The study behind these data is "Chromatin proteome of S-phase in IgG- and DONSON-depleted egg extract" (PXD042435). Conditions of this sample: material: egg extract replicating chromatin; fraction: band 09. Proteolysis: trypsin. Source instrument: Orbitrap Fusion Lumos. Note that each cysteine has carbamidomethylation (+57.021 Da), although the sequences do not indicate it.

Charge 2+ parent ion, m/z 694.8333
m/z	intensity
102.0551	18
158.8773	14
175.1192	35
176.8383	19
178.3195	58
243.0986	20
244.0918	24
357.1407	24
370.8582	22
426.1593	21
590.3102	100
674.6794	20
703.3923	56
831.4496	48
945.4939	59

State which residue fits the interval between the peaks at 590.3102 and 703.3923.
The match is leucine or isoleucine (L/I): gap 113.0821, residue mass 113.0841.

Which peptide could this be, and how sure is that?
- (ac)-AENSNGALGCVVR (99%)

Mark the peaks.
175.12 y(1)+
590.31 y(5)+
703.39 y(6)+
831.45 y(8)+
945.49 y(9)+
243.10 b(2)+
357.14 b(3)+
426.16 b(4)-H2O+
244.09 internal EN
102.06 imm(E)

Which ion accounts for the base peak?
You are looking at y(5)+ at m/z 590.3102, which corresponds to the last 5 residues (GCVVR), charge 1+.

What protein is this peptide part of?
Histone-lysine N-methyltransferase SUV39H1 (suv39h1, Q6NRE8), residues 2 to 14; the same sequence is also encoded elsewhere (other genes: 1).